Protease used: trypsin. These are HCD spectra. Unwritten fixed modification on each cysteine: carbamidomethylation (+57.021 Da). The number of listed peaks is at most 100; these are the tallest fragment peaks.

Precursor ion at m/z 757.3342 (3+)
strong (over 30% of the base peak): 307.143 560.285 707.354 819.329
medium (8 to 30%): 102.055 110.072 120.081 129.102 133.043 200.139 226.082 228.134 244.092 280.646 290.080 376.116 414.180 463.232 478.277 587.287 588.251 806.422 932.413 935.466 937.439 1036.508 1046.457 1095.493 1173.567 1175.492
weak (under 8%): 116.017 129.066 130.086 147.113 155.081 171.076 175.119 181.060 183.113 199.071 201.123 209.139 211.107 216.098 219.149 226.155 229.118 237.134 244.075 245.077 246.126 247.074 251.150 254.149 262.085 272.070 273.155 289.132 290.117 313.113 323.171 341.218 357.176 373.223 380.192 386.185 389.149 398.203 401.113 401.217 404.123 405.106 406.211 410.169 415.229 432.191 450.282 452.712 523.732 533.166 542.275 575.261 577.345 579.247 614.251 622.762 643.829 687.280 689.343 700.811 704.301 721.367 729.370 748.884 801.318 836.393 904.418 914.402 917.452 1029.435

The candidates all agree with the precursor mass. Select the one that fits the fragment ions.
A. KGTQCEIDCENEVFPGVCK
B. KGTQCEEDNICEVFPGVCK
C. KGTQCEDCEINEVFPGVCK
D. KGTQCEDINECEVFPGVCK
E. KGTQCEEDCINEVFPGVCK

KGTQCEDINECEVFPGVCK, labeled D. Ion types: b and y; matched: 13 for A, 15 for B, 14 for C, 20 for D and 12 for E.

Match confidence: 0.99
Annotation: 102.055 is E immonium; 120.081 is F immonium; 129.102 is y1-H2O; 130.086 is y1-NH3; 133.043 is C(cam) immonium; 147.113 is y1; 155.081 is internal-PG; 200.139 is internal-IN-CO; 201.123 is internal-DI-CO; 216.098 is internal-NE-CO; 226.082 is internal-NE-H2O; 228.134 is internal-IN; 229.118 is internal-DI; 244.092 is internal-NE; 245.077 is internal-ED; 254.149 is internal-PGV; 262.085 is internal-CE-CO; 272.070 is internal-CE-H2O; 280.646 is y5(2+); 289.132 is y2-H2O; 290.080 is internal-CE; 290.117 is y2-NH3; 307.143 is y2; 357.176 is internal-INE; 389.149 is internal-CEV; 398.203 is b4-NH3; 401.217 is internal-VFPG; 404.123 is internal-NEC; 405.106 is internal-CED; 406.211 is y3; 410.169 is b7(2+); 414.180 is internal-PGVC; 415.229 is b4; 463.232 is y4; 523.732 is b9(2+); 533.166 is internal-QCED; 560.285 is y5; 575.261 is b5; 579.247 is b10-H2O(2+); 588.251 is b10(2+); 687.280 is b6-NH3; 704.301 is b6; 707.354 is y6; 801.318 is b7-H2O; 806.422 is y7; 819.329 is b7; 904.418 is a8; 914.402 is b8-H2O; 917.452 is y8-H2O; 932.413 is b8; 935.466 is y8; 1029.435 is b9-NH3; 1046.457 is b9; 1095.493 is y9; 1175.492 is b10